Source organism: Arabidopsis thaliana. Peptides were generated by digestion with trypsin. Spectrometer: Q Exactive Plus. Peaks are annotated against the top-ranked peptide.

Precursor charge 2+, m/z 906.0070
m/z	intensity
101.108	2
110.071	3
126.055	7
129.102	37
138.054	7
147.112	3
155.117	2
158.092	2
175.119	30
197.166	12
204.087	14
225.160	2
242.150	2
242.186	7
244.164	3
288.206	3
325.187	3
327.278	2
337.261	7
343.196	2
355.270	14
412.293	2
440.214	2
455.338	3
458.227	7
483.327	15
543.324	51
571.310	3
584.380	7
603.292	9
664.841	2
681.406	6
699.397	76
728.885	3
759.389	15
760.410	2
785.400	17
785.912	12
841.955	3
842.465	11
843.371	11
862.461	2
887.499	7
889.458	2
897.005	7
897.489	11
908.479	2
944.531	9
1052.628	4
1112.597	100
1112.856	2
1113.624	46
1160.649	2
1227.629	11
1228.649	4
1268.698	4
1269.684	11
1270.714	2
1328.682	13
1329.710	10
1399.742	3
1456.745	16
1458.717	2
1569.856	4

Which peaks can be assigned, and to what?
y_1+ +R = 175.119, y_2+ +I = 288.206, y_5+ +PGT = 543.324, y_7+ +SE = 759.389, y_8+ +K = 887.499, y_10+ +PQ = 1112.597, y_11+ +D = 1227.629, y_12+ +T = 1328.682, y_12++ = 664.841, y_13+ +A = 1399.742, y_14+ +G = 1456.745, y_14++ = 728.885, y_15++ +I = 785.400, y_16++ +L = 841.955, b_2+ +KL = 242.186, b_3+ +I = 355.270, b_4+ +G = 412.293, b_5+ +A = 483.327, b_6+ +T = 584.380, b_7+ +D = 699.397, b_10+ +PQK = 1052.628, b_12+ +SE = 1268.698, y_1-NH3+ = 158.092, b_2-NH3+ = 225.160, b_3-H2O+ = 337.261, b_7-H2O+ = 681.406, a_1+ = 101.108, a_3+ = 327.278, prec-H2O++ = 897.005, prec-NH3++ = 897.489, internal IGA = 242.150, internal IGAT = 343.196

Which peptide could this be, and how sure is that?
KLIGATDPQKSEPGTIR, 99%

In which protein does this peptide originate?
Nucleoside diphosphate kinase III, chloroplastic/mitochondrial (NDPK3, O49203), residues 173 to 189 (other genes whose proteins hold it: 5).

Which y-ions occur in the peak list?
y1, y2, y5, y7, y8, y10, y11, y12, y13, y14, y15 and y16.

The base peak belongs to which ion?
The identity of the m/z 1112.597 peak is y_10+: the last 10 residues (PQKSEPGTIR), charge 1+.

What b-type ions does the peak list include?
b2, b3, b4, b5, b6, b7, b10 and b12.